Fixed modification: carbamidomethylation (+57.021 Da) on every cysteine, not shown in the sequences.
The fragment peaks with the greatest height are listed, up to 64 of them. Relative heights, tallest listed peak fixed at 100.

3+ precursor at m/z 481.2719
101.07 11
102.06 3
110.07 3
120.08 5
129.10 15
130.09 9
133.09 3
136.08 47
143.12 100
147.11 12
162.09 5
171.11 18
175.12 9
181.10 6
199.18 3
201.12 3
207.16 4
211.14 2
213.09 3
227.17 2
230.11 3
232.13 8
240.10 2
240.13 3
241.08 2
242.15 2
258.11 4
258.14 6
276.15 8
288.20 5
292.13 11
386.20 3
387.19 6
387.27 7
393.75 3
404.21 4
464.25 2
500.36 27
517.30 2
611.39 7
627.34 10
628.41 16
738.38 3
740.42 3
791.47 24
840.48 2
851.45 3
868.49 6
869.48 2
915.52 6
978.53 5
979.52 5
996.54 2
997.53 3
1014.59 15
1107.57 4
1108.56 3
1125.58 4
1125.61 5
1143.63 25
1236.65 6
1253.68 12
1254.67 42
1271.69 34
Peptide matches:
1. GLQEVERLIQEK (0.90)
Chemical formula: C62H108N18O21; Mass error: +0.2 ppm; Explained intensity: 59%; Backbone bonds with an ion: 9 of 11; Observed mass: 1440.794 Da
Matched peaks:
143.12 a2
1254.67 y10-NH3
1271.69 y10
1143.63 y9
171.11 b2
129.10 y1-H2O
1014.59 y8
1253.68 y10-H2O
147.11 y1
101.07 Imm-Q
627.34 y10-H2O++
130.09 y1-NH3
276.15 y2
258.14 y2-H2O
387.19 y3-NH3
915.52 y7
404.21 y3
258.11 internal QE
386.20 y3-H2O
230.11 internal QE-CO
102.06 Imm-E
199.18 internal LI-CO
393.75 y6++
227.17 internal LI
240.10 internal QE-H2O
517.30 y4
242.15 internal LQ

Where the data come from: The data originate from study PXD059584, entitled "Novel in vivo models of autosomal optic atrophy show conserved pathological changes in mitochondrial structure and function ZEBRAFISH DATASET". Sample species: Danio rerio. The sample: material: larval heads. Digest: trypsin. What were the spectra measured on? Q Exactive. Processing: isotope clusters collapsed and converted to charge 1; other peaks left as measured.